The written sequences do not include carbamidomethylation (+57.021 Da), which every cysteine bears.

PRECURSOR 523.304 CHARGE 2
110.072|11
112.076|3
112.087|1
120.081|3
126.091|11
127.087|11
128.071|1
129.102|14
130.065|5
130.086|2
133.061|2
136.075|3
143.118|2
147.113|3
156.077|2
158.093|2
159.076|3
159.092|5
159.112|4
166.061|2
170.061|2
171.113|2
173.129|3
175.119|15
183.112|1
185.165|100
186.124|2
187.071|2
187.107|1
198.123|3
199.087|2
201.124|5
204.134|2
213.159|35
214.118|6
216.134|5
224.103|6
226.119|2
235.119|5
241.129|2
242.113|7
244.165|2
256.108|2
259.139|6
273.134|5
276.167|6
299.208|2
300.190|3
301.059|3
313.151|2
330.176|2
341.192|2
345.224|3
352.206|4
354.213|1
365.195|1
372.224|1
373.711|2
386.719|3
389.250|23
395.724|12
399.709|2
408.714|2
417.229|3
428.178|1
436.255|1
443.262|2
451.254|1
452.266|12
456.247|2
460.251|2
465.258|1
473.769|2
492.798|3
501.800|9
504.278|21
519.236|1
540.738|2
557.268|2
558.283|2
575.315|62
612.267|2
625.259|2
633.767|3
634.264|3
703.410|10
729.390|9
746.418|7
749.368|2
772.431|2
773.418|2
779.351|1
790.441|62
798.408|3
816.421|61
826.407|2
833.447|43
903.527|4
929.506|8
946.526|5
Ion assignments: R-NH3 immonium (112.087) | y1-NH3+ (158.093) | int(AD-CO) (159.076) | int(LS-CO) (173.129) | y1+ (175.119) | int(LS-H2O) (183.112) | a2+ (185.165) | int(AD) (187.071) | int(LS) (201.124) | b2+ (213.159) | y2-NH3+ (259.139) | y2+ (276.167) | b3+ (300.190) | int(SK(carb)A) (330.176) | y6-NH3++ (365.195) | y3-NH3+ (372.224) | y6++ (373.711) | y3+ (389.250) | y7-NH3++ (408.714) | y7++ (417.229) | int(LSK(carb)A) (443.262) | y8-NH3++ (465.258) | y8++ (473.769) | y4+ (504.278) | y5-NH3+ (558.283) | y5+ (575.315) | y6-NH3+ (729.390) | y6+ (746.418) | y7-NH3+ (816.421) | y7+ (833.447) | y8-NH3+ (929.506) | y8+ (946.526)
Assignment: VLSK(carb)ADLTR (0.90)
Modifications: carbamylation on K4 | Molecular formula: C44H80N14O15 | Monoisotopic mass: 1044.5928 Da | Explained intensity: 59% | Bond coverage: 8 of 8 | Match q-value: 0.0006 | Source protein: Aminotransferase (SCO5136, Q9F334) | Protein positions: 165-173

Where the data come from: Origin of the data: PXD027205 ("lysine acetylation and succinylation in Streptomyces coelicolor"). Material from Streptomyces coelicolor was analysed. The sample: strain: M145; material: mycelium cells; medium: TSB with 50 mM glucose; time: log phase, 2 days. The protein sample was treated with trypsin for digestion. Instrument: Q Exactive HF-X; fragmentation: HCD.